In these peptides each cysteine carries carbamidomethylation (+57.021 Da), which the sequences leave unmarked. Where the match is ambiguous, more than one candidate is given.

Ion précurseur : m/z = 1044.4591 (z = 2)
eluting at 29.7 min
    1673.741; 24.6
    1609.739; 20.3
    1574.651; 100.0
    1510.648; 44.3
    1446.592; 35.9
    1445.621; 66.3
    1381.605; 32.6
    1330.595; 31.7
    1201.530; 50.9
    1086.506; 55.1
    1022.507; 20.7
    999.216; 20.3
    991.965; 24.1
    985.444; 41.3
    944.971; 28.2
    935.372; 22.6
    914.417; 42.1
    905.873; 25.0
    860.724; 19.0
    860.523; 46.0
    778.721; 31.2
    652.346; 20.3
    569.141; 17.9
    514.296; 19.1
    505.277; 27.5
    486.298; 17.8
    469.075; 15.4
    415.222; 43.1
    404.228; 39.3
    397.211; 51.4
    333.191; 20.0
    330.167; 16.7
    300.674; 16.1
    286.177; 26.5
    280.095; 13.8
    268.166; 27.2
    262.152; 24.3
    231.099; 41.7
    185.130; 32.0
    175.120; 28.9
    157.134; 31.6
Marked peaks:
mz,ion
175.120,y1
262.152,y2
333.191,y3
404.228,y4
505.277,y5
652.346,y6
914.417,y8
985.444,y9
1086.506,y10
1201.530,y11
1330.595,y12
1445.621,y13
1574.651,y14
1673.741,y15
185.130,b2
286.177,b3
415.222,b4
514.296,b5
1381.605,y13-CH4SO
1510.648,y14-CH4SO
268.166,b3-H2O
397.211,b4-H2O
157.134,a2
486.298,a5
231.099,TE internal
330.167,TEV internal
Top candidate: AITEVEDEDTADM[Oxidation]FTAASR - very strong, 99%
Modifications: oxidation on M13
Mass error: +1.7 ppm
Explained intensity: 73%
Bond coverage: 16 of 18
Observed mass: 2086.904 Da
Order taken from the database: A1-I2, D12-M13

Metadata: Proteins were digested with trypsin. Peptides were fragmented with HCD and the spectra were recorded on LTQ Orbitrap Elite.